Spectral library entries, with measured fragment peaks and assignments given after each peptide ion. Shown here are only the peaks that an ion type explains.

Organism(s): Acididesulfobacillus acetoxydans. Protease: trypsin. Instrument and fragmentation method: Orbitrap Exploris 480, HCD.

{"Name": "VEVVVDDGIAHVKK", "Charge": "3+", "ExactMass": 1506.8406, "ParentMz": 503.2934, "mzs": [102.06, 110.07, 129.10, 130.09, 147.11, 201.12, 229.12, 328.19, 491.77, 541.31, 582.37, 590.84, 640.37, 640.88, 641.35, 695.89, 704.90, 752.48, 867.51, 982.53, 1081.61], "intensities": [33, 15, 72, 16, 17, 84, 100, 23, 22, 49, 18, 41, 21, 23, 23, 11, 11, 20, 16, 55, 41], "ion": ["imm(E)", "imm(H)", "y1-H2O", "y1-NH3", "y1", "a2", "b2", "b3", "y9++", "y10++", "y5", "y11++", "y12++", "y12++ M+1", "b6", "y13-H2O++", "y13++", "y7", "y8", "y9", "y10"]}
Probability: 99%

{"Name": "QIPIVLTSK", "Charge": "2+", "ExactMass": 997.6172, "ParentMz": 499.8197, "mzs": [101.07, 129.10, 147.11, 214.16, 224.14, 242.15, 310.21, 335.19, 379.25, 423.30, 448.28, 490.81, 547.35, 660.44, 757.48], "intensities": [5, 29, 7, 77, 15, 16, 15, 12, 36, 10, 14, 11, 23, 11, 100], "ion": ["a1", "y1-H2O", "y1", "a2", "b2-H2O", "b2", "internal PIV", "y3", "y7++", "internal IPIV", "y4", "precursor-H2O++", "y5", "y6", "y7"]}
Probability: 99%

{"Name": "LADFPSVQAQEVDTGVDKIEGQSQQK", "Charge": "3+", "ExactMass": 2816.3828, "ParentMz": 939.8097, "mzs": [120.08, 129.10, 157.13, 185.09, 185.13, 266.15, 284.16, 300.16, 412.22, 419.23, 447.23, 483.26, 490.27, 611.32, 675.34, 709.37, 766.88, 804.39, 816.43, 880.94, 917.48, 936.46, 944.98, 980.49, 1035.52, 1036.01, 1044.53, 1129.06, 1137.57, 1160.59, 1177.09, 1177.59, 1186.10, 1259.65, 1316.68, 1317.15, 1317.66, 1417.75, 1532.75, 1631.83], "intensities": [13, 7, 12, 4, 20, 3, 4, 86, 8, 31, 10, 4, 9, 4, 16, 7, 3, 16, 3, 6, 8, 6, 8, 23, 4, 19, 23, 4, 16, 7, 8, 15, 100, 10, 8, 6, 16, 12, 9, 5], "ion": ["imm(F)", "y1-H2O", "a2", "internal PS", "b2", "internal PSV-H2O", "internal PSV", "b3", "internal PSVQ", "a4", "b4", "internal PSVQA", "y4", "internal PSVQAQ", "y6", "y13++", "y14++", "y7", "y15++", "y16++", "y8", "y17-NH3++", "y17++", "y18++", "y19-H2O++", "y19-NH3++", "y19++", "y21-NH3++", "y21++", "y10", "y22-H2O++", "y22-NH3++", "y22++", "y11", "y12", "y24++", "y24++ M+1", "y13", "y14", "y15"]}
Probability: 99%

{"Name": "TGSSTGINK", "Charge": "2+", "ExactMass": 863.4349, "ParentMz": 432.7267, "mzs": [129.10, 130.09, 131.08, 147.11, 159.08, 258.15, 261.16, 374.24, 423.72, 532.31, 619.34, 706.38, 763.40], "intensities": [100, 20, 9, 38, 16, 15, 7, 7, 12, 9, 9, 12, 13], "ion": ["y1-H2O", "y1-NH3", "a2", "y1", "b2", "y5-NH3++", "y2", "y3", "precursor-H2O++", "y5", "y6", "y7", "y8"]}
Probability: 99%